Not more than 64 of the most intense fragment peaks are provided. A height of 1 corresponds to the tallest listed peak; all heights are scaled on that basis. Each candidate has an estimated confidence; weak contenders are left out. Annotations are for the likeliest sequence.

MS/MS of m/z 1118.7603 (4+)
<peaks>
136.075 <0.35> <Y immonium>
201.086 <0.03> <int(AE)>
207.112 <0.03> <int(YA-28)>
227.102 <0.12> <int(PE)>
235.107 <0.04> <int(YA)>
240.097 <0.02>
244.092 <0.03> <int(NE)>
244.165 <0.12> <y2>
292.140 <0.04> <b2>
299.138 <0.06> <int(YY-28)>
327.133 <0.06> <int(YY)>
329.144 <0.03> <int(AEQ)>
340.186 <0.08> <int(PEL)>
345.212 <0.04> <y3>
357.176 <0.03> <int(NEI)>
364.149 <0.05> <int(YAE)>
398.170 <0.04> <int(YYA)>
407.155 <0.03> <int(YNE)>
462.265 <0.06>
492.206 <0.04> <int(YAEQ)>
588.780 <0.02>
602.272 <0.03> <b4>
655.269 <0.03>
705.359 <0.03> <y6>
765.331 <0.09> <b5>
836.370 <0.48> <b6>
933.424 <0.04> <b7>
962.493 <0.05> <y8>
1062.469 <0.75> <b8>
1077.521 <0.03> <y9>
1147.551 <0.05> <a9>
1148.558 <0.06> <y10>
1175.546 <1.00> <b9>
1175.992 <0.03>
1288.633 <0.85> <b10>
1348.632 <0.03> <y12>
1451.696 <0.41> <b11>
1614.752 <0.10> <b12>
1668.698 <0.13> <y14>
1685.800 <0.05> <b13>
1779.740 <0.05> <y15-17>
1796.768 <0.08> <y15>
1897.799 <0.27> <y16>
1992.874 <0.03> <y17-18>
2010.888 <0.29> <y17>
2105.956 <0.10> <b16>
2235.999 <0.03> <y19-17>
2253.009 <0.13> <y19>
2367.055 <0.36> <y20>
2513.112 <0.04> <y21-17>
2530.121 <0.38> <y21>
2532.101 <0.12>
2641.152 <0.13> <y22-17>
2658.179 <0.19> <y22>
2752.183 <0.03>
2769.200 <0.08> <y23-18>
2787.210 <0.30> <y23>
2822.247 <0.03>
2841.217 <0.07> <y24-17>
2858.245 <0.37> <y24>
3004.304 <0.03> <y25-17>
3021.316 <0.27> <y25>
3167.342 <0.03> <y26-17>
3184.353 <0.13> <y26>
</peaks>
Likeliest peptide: H(cam)PYFYAPELLYYAEQYNEILTQC(cam)C(cam)AEADKESC(cam)LTPK
Certainty: weak
Close rivals: (cam)-HPYFYAPELLYYAEQYNEILTQC(cam)C(cam)AEADKESC(cam)LTPK (very weak)
The site of the modification is ambiguous.
Precursor neutral mass: 4471.012 Da

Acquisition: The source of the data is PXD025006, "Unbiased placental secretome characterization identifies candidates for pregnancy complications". The material is from Mus musculus. The study characterises the proteins secreted by mouse placental endocrine (junctional zone) trophoblasts to build a placental secretome map and find candidate biomarkers of pregnancy complications. Conditioned media and cells of primary trophoblast cultures, FACS-sorted endocrine trophoblasts, and plasma from pregnant and non-pregnant mice were analysed by LC-MS/MS. The digesting enzyme was trypsin. Acquired on Q Exactive.